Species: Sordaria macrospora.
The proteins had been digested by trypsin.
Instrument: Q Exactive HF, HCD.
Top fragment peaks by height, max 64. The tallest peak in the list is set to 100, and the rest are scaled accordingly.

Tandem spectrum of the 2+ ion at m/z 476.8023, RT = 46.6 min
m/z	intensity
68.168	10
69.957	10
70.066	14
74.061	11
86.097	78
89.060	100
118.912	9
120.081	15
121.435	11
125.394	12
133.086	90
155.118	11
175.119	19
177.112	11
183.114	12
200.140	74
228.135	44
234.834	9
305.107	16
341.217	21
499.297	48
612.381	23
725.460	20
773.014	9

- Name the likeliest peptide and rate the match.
  #1 NLILPGIGR (0.99)

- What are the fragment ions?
  70.066 = Imm-P, 86.097 = Imm-L/I, 175.119 = y1, 200.140 = a2, 228.135 = b2, 341.217 = b3, 499.297 = y5, 612.381 = y6, 725.460 = y7

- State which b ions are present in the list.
  b2 and b3.

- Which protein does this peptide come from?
  NEDD8-activating enzyme E1 regulatory subunit (SMACR_03792, A0A8S9A5Z7), residues 60 to 68.